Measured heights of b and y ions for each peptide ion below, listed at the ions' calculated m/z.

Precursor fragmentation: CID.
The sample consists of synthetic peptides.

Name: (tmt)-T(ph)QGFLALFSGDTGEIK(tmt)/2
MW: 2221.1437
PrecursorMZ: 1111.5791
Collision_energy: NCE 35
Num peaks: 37
376.276 31 y1
411.184 9 b1
489.360 28 y2
518.280 2 y8 2+
539.243 3 b2
591.814 1 y9 2+
596.264 8 b3
618.402 6 y3
648.356 5 y10 2+
675.424 20 y4
683.874 9 y11 2+
740.416 5 y12 2+
743.333 17 b4
776.472 100 y5
813.951 7 y13 2+
842.461 5 y14 2+
856.417 36 b5
891.498 14 y6
906.491 7 y15 2+
927.454 43 b6
948.520 40 y7
1035.552 63 y8
1040.538 57 b7
1182.620 65 y9
1187.606 21 b8
1274.638 3 b9
1295.704 40 y10
1331.660 5 b10
1366.742 53 y11
1446.687 39 b11
1479.826 26 y12
1604.756 3 b13
1626.894 7 y13
1683.916 16 y14
1733.798 10 b14
1811.974 25 y15
1846.883 16 b15

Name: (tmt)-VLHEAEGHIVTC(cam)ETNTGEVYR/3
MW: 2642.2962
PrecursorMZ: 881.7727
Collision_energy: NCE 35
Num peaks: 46
329.239 5 b1
338.182 1 y2
354.716 1 b4 2+
390.234 5 b5 2+
437.251 5 y3
442.323 8 b2
454.756 4 b6 2+
483.266 8 b7 2+
551.796 100 b8 2+
579.382 27 b3
608.338 49 b9 2+
614.767 2 y10 2+
623.315 9 y5
657.872 38 b10 2+
708.424 19 b4
724.362 9 y6
771.367 4 y13 2+
779.461 13 b5
788.411 5 b12 2+
838.405 19 y7
839.896 11 y14 2+
852.932 11 b13 2+
868.407 8 y15 2+
903.456 5 b14 2+
908.504 15 b6
932.928 1 y16 2+
939.453 17 y8
960.478 10 b15 2+
965.525 21 b7
968.447 3 y17 2+
1011.002 3 b16 2+
1032.968 2 y18 2+
1068.496 8 y9
1101.498 2 y19 2+
1102.584 5 b8
1104.034 7 b18 2+
1153.568 9 b19 2+
1158.040 11 y20 2+
1215.668 3 b9
1228.526 22 y10
1235.099 8 b20 2+
1314.737 3 b10
1329.574 41 y11
1415.784 1 b11
1428.642 32 y12
1541.726 5 y13

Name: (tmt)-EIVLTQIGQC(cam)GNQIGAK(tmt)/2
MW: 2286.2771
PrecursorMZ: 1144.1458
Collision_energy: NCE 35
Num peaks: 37
359.213 17 b1
376.276 23 y1
447.313 5 y2
472.297 30 b2
504.334 29 y3
571.365 60 b3
602.819 5 y9 2+
617.418 13 y4
684.449 32 b4
687.872 14 y11 2+
745.477 7 y5
785.497 34 b5
802.425 11 y13 2+
858.967 2 y14 2+
859.520 6 y6
908.501 1 y15 2+
913.556 50 b6
916.541 16 y7
1026.640 59 b7
1076.572 19 y8
1083.661 32 b8
1204.631 11 y9
1211.720 12 b9
1261.652 100 y10
1371.750 8 b10
1374.736 42 y11
1428.772 2 b11
1502.795 22 y12
1542.815 8 b12
1603.842 27 y13
1670.873 7 b13
1716.926 22 y14
1783.957 23 b14
1815.995 12 y15
1840.979 6 b15
1912.016 9 b16
1929.079 4 y16

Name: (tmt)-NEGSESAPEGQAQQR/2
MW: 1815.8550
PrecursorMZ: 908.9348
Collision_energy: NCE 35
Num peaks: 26
303.178 2 y2
344.213 18 b1
431.236 5 y3
473.256 33 b2
502.273 10 y4
530.277 13 b3
617.309 19 b4
630.332 6 y5
687.353 100 y6
746.352 64 b5
816.396 14 y7
833.384 69 b6
913.449 12 y8
984.486 27 y9
1001.474 5 b8
1071.518 66 y10
1130.516 53 b9
1187.538 6 b10
1200.560 9 y11
1287.592 11 y12
1315.596 16 b11
1344.614 47 y13
1386.633 9 b12
1473.656 13 y14
1514.692 6 b13
1642.751 9 b14

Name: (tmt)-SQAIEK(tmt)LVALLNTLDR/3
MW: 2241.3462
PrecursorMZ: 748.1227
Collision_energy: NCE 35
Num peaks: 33
290.146 1 y2
317.202 6 b1
403.230 2 y3
445.261 10 b2
504.278 4 y4
516.298 16 b3
558.345 39 b6 2+
614.887 60 b7 2+
618.321 12 y5
629.382 15 b4
664.421 56 b8 2+
699.940 58 b9 2+
731.405 18 y6
756.482 54 b10 2+
758.425 19 b5
807.493 16 y12 2+
813.024 19 b11 2+
844.489 19 y7
864.035 8 y13 2+
870.045 17 b12 2+
899.554 21 y14 2+
915.526 46 y8
920.569 10 b13 2+
963.583 15 y15 2+
977.111 2 b14 2+
1014.594 27 y9
1034.625 100 b15 2+
1115.682 2 b6
1127.678 11 y10
1228.767 2 b7
1327.835 4 b8
1398.872 2 b9
1511.956 1 b10

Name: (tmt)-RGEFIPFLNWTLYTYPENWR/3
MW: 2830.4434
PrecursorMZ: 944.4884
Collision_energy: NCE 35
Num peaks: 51
360.206 2 b4 2+
361.198 3 y2
386.271 1 b1
416.748 7 b5 2+
443.293 1 b2
465.274 6 b6 2+
475.241 9 y3
538.808 15 b7 2+
564.759 1 y8 2+
572.335 5 b3
595.350 17 b8 2+
604.284 4 y4
621.301 2 y9 2+
652.372 54 b9 2+
671.825 2 y10 2+
701.337 89 y5
719.404 6 b4
745.411 45 b10 2+
764.865 6 y11 2+
795.935 100 b11 2+
821.886 3 y12 2+
832.488 41 b5
852.477 94 b12 2+
864.400 62 y6
878.428 8 y13 2+
929.541 8 b6
934.009 28 b13 2+
965.448 76 y7
984.533 28 b14 2+
1000.489 2 y15 2+
1057.031 51 y16 2+
1066.064 43 b15 2+
1076.609 12 b7
1114.591 3 b16 2+
1128.511 88 y8
1130.565 9 y17 2+
1179.112 5 b17 2+
1189.693 14 b8
1223.597 3 y19 2+
1236.134 8 b18 2+
1241.595 42 y9
1303.736 16 b9
1329.173 6 b19 2+
1342.643 29 y10
1489.815 5 b10
1528.722 7 y11
1590.863 3 b11
1642.765 5 y12
1703.947 3 b12
1755.849 1 y13
1999.970 1 y15

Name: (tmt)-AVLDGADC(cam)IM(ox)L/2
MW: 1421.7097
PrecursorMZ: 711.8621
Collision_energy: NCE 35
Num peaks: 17
279.137 37 y2
301.207 7 b1
392.221 7 y3
400.276 10 b2
513.360 17 b3
552.252 13 y4
628.387 17 b4
667.279 43 y5
685.408 10 b5
738.316 3 y6
756.445 23 b6
795.338 7 y7
871.472 20 b7
910.365 10 y8
1023.449 10 y9
1031.503 20 b8
1144.587 100 b9

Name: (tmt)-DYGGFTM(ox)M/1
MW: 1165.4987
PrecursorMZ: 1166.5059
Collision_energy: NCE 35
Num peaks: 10
345.197 11 b1
398.141 1 y3
508.260 26 b2
565.282 20 b3
622.303 32 b4
659.253 2 y6
769.372 89 b5
822.316 15 y7
870.419 100 b6
1017.455 56 b7

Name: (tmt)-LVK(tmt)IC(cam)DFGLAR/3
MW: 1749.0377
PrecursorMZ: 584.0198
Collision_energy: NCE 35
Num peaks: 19
175.119 3 y1
343.254 7 b1
400.294 13 b3 2+
416.262 2 y4
442.323 7 b2
456.836 7 b4 2+
536.851 7 b5 2+
563.330 81 y5
594.365 100 b6 2+
654.868 6 y9 2+
667.899 4 b7 2+
678.357 3 y6
696.410 27 b8 2+
704.403 20 y10 2+
752.952 21 b9 2+
788.470 21 b10 2+
799.581 22 b3
838.388 5 y7
951.472 3 y8

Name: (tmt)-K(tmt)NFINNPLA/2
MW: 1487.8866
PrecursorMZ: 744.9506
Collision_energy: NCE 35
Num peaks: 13
300.192 5 y3
414.235 4 y4
481.315 6 b4 2+
538.337 14 b5 2+
587.428 9 b1
595.358 100 b6 2+
643.885 34 b7 2+
700.427 89 b8 2+
701.471 8 b2
848.539 4 b3
961.624 9 b4
1075.666 8 b5
1189.709 11 b6